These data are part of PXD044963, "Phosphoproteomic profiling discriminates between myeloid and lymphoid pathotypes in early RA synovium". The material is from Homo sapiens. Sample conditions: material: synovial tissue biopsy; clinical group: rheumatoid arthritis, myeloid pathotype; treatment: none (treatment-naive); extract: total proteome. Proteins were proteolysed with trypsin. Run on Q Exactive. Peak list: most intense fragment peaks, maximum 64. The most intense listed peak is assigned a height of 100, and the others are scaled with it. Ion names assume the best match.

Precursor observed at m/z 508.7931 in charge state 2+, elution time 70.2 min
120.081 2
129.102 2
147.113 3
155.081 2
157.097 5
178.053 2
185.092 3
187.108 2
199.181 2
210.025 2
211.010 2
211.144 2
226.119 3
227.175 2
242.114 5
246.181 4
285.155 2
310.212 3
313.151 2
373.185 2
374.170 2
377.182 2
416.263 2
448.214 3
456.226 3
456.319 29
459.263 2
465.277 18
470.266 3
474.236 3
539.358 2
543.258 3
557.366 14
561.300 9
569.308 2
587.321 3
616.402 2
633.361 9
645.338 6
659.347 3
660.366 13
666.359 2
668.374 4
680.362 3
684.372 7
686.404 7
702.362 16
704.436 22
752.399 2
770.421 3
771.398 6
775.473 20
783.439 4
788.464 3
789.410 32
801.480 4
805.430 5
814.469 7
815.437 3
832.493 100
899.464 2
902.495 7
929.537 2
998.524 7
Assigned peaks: 147.113 y1, 246.181 y2, 456.319 y4, 557.366 y5, 704.436 y6, 775.473 y7, 832.493 y8, 465.277 y9++, 185.092 b2, 242.114 b3, 313.151 b4, 771.398 b8, 129.102 y1-H2O, 539.358 y5-H2O, 543.258 b6-H2O, 157.097 a2, 285.155 a4, 155.081 internal PG, 211.144 internal PL, 226.119 internal PGA, 310.212 internal PLV, 373.185 internal PGAF, 377.182 internal GAFT, 459.263 internal FTPL, 474.236 internal PGAFT, 120.081 immonium F
Top candidate: SPGAFTPLVK 0.99
PTMs: none | Monoisotopic mass: 1015.5702 Da | Error: +1.4 ppm | Explained intensity: 58% | Bond coverage: 8 of 9 | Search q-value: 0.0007 | Protein match: Decorin (DCN, P07585) | Protein positions: 121-130 | Organism: Homo sapiens | Residues whose order the peaks leave open: P7-L8